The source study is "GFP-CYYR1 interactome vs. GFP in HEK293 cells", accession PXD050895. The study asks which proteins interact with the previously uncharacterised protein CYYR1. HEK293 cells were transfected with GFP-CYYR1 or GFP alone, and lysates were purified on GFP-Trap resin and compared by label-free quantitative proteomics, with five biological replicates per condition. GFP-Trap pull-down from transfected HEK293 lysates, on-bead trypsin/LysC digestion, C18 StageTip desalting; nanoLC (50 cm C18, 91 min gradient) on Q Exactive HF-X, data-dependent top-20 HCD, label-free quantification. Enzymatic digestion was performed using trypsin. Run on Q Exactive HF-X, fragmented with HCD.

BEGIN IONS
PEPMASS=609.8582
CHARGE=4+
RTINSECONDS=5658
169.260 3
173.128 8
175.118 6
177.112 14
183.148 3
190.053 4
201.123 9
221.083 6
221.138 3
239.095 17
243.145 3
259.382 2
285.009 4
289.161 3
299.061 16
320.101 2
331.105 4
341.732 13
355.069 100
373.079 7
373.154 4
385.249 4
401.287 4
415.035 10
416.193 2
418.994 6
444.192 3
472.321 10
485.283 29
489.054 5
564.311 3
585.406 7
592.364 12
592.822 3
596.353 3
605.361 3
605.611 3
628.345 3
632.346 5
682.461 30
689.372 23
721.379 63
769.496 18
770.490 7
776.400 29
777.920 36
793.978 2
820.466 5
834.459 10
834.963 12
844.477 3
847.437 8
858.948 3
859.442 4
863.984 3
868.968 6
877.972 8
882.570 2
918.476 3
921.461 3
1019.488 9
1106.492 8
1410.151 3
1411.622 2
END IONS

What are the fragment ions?
175.118 y1+ +R, 401.287 y3+ +LL, 472.321 y4+ +A, 585.406 y5+ +L, 682.461 y6+ +P, 341.732 y6++, 769.496 y7+ +S, 385.249 y7++, 882.570 y8+ +L, 596.353 b6+, 592.822 b11++, 628.345 b12++ +A, 721.379 b14++ +AD, 777.920 b15++ +L, 834.459 b16++ +L, 877.972 b17++ +S, 868.968 b17-H2O++, 605.361 precursor-H2O++++, 605.611 precursor-NH3++++, 834.963 b16++ iso1

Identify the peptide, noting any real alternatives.
RAPSIALGFRDAADLLSPLALLR (99%)

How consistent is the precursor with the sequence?
m/z (calc) = 609.8576; error = +1.0 ppm.